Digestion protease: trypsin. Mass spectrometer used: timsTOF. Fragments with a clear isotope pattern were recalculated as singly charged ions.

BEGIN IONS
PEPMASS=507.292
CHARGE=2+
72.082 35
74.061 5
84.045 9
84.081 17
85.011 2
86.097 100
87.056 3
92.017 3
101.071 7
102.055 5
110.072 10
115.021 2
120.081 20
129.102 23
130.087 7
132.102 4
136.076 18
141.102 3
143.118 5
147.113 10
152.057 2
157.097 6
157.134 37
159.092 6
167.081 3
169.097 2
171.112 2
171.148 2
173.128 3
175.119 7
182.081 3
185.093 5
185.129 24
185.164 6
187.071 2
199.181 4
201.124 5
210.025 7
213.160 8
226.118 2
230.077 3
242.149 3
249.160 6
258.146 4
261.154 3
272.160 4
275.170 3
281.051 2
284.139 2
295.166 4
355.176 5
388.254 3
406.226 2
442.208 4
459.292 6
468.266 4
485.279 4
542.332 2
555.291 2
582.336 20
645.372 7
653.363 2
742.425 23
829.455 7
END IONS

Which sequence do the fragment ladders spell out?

Precursor: m/z 507.292; charge: 2+; neutral mass: 1012.569 Da.

y ions: C-terminus first, starting mass water plus a proton (19.018):
y1 147.113: +128.095 = K
y2 275.170: +128.057 = Q
y3 388.254: +113.084 = L/I
y4 459.292: +71.038 = A
y5 645.372: +186.080 = W
y6 742.425: +97.053 = P
y7 829.455: +87.030 = S
Last y -> MH+ (whole peptide): 184.12 = a gap consistent with A + L/I

The b ladder begins at 1.007 (a proton) and is read from the N-terminus:
b2 185.129: +184.122 = a gap consistent with A + L/I
b3 272.160: +87.031 = S
b5 555.291: +283.131 = a gap consistent with P + W

Together the steps give <184.122>SPWALQK, with each open stretch written as its mass. Leu and Ile weigh the same, so both are written L.

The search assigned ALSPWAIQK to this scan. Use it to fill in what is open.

184.122: AL, 184.121 by calculation
Total: 1012.571 Da calculated, 1012.569 Da from the precursor.

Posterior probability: 0.99
Peak labels:
147.113,y1 +K
275.170,y2 +Q
388.254,y3 +I
459.292,y4 +A
645.372,y5 +W
742.425,y6 +P
829.455,y7 +S
185.129,b2 +AL
272.160,b3 +S
555.291,b5 +PW
129.102,y1-H2O
130.087,y1-NH3
258.146,y2-NH3
406.226,y7-H2O++
157.134,a2
157.097,int(SP-CO)
167.081,int(SP-H2O)
173.128,int(LS-CO)
185.093,int(SP)
201.124,int(LS)
242.149,int(IQ)
284.139,int(PW)
355.176,int(PWA)
442.208,int(SPWA)
84.045,Q-NH3 immonium
84.081,K-NH3 immonium
86.097,L/I immonium
101.071,Q immonium
159.092,W immonium